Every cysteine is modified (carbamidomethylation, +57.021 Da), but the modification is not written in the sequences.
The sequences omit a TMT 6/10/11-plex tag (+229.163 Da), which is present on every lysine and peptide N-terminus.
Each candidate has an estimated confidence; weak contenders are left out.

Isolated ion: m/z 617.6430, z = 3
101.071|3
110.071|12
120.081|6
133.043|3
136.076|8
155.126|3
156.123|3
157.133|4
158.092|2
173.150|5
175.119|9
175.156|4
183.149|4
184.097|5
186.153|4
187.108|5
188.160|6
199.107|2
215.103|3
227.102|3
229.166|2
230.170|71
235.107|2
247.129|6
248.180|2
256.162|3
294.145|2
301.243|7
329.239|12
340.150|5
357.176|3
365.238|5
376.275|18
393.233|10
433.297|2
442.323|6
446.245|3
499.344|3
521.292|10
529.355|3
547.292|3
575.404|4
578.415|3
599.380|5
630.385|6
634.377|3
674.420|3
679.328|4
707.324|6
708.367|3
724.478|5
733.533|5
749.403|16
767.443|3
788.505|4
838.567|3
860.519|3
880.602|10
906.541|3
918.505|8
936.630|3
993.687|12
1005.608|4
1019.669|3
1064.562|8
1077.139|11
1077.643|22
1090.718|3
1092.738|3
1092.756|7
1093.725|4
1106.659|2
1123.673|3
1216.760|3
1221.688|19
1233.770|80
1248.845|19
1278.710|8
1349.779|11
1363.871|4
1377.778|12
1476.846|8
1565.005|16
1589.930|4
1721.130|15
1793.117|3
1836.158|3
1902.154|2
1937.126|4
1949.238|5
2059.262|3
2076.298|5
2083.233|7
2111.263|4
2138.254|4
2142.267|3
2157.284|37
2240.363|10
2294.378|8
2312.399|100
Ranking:
1. TDTCPEPLFSELGR (0.40)
Neutral mass: 1849.907 Da
Assigned peaks:
imm(F) 120.081
imm(C(cam)) 133.043
y1-NH3 158.092
y1 175.119
tag ion 230.170
b2 446.245
b3 547.292
a4 679.328
b4 707.324
y6 708.367
y8 918.505

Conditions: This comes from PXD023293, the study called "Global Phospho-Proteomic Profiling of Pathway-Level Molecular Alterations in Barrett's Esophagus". In terms of species, the sample is from Homo sapiens. Sample details: material: esophageal biopsy; multiplexed: Barrett's esophagus, paired adjacent normal and non-Barrett's control biopsies. Enzyme: trypsin. Instrument used: Q Exactive HF-X. The software merged each recognised isotope cluster into one peak at charge 1.